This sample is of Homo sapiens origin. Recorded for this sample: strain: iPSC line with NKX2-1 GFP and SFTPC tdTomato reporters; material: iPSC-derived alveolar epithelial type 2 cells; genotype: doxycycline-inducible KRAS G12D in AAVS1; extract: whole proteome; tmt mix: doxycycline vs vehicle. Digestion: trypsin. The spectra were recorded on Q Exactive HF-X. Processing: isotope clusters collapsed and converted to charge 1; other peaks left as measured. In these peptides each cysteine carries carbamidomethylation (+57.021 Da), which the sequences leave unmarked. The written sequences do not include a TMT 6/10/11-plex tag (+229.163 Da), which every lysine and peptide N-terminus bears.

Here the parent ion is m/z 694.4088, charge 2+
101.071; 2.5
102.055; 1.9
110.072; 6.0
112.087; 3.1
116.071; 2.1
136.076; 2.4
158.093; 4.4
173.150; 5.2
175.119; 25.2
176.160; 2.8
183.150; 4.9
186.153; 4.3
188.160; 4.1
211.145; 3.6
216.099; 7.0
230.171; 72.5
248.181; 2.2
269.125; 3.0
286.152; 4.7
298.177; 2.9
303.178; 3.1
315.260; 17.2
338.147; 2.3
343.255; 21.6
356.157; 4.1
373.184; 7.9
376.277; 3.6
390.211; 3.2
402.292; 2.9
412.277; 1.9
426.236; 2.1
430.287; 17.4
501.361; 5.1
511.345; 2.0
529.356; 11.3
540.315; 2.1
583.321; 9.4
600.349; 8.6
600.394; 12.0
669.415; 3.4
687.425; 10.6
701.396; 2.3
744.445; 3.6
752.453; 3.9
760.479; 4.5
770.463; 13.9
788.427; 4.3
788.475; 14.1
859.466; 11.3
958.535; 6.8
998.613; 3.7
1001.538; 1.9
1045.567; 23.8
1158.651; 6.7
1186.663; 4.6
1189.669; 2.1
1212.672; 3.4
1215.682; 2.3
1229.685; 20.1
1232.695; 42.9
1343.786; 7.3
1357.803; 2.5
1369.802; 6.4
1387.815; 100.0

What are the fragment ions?
m/z 175.12: y1+ +R
m/z 303.18: y2+ +Q
m/z 390.21: y3+ +S
m/z 600.35: y5+ +PI
m/z 701.40: y6+ +T
m/z 788.43: y7+ +S
m/z 859.47: y8+ +A
m/z 958.54: y9+ +V
m/z 1045.57: y10+ +S
m/z 343.26: b1+ +L
m/z 430.29: b2+ +S
m/z 529.36: b3+ +V
m/z 600.39: b4+ +A
m/z 687.43: b5+ +S
m/z 788.48: b6+ +T
m/z 998.61: b8+ +PI
m/z 158.09: y1-NH3+
m/z 286.15: y2-NH3+
m/z 373.18: y3-NH3+
m/z 583.32: y5-NH3+
m/z 412.28: b2-H2O+
m/z 511.35: b3-H2O+
m/z 669.42: b5-H2O+
m/z 770.46: b6-H2O+
m/z 315.26: a1+
m/z 402.29: a2+
m/z 501.36: a3+
m/z 760.48: a6+
m/z 1387.82: precursor+
m/z 183.15: internal PI-CO
m/z 211.15: internal PI
m/z 216.10: internal SQ
m/z 298.18: internal PIS
m/z 426.24: internal PISQ
m/z 101.07: Q immonium
m/z 112.09: R-NH3 immonium
m/z 230.17: intact tag

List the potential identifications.
LSVASTPISQR
Confidence: 0.99
Alternatives: nothing close

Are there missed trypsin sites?
None.